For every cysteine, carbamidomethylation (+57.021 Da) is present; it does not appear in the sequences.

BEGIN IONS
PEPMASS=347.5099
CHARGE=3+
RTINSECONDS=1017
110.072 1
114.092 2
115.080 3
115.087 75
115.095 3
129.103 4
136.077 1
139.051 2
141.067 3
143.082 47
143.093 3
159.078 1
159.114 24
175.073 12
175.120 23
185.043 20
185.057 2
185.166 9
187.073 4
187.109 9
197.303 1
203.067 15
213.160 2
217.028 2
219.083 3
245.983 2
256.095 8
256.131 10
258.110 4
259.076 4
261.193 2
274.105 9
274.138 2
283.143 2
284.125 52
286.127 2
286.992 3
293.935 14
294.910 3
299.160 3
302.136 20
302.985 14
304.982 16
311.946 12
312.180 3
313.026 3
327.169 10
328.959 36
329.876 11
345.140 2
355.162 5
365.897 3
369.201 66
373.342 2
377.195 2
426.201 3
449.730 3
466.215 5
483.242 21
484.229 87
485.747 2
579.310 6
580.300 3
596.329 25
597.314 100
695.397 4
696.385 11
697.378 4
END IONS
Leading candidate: AADSVLN[+0.9840]GHR (99%)
Share of listed intensity explained: 69%
Protein match: SNF-related serine/threonine-protein kinase (SNRK, Q9NRH2)
Order not fixed by the main ion series: none
Peak assignments:
597.31 y5
484.23 y4
115.09 a2
369.20 y3
284.13 internal-DSV-H2O
143.08 b2
159.11 internal-SV-CO
175.12 y1
302.14 internal-DSV
203.07 internal-DS
175.07 internal-DS-CO
696.39 y6
187.11 internal-SV
185.17 internal-VL-CO
274.11 internal-ADS
256.10 internal-ADS-H2O
466.22 y4-H2O
258.11 b3
187.07 internal-AD
426.20 b5-H2O
299.16 y5^2
312.18 y2
213.16 internal-VL
185.06 internal-DS-H2O
345.14 b4
159.08 internal-AD-CO
110.07 immonium H

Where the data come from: The sample under study is from Homo sapiens. Proteolytic enzyme: trypsin. Fragmentation by HCD.